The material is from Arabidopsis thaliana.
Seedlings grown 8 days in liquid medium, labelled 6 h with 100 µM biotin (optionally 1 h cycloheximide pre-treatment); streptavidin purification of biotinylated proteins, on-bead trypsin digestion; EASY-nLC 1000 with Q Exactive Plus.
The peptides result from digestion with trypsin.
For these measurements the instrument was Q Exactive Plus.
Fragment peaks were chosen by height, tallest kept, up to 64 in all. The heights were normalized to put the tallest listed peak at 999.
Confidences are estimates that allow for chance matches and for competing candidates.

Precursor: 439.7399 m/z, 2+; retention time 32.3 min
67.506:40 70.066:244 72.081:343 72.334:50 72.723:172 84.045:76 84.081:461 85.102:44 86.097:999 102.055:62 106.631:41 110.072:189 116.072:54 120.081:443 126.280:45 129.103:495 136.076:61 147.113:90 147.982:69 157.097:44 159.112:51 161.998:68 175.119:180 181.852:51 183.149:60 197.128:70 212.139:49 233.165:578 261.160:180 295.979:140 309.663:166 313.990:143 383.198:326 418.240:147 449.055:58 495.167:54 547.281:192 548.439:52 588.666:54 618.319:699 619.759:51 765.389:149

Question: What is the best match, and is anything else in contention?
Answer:
  LFAEKDR [95%]

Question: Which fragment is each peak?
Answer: 84.045 immonium E-H2O | 84.081 immonium K-NH3 | 86.097 immonium L/I | 102.055 immonium E | 120.081 immonium F | 175.119 y1 | 233.165 a2 | 261.160 b2 | 309.663 y5^2 | 383.198 y6^2 | 418.240 y3 | 547.281 y4 | 618.319 y5 | 765.389 y6

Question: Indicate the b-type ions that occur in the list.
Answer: b2.

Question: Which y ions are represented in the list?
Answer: y1, y3, y4, y5 and y6.

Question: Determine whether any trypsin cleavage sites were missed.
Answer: 1, located after K5.

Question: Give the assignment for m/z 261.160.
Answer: m/z 261.160 is identified as b2, representing the first 2 residues (LF), charge 1+.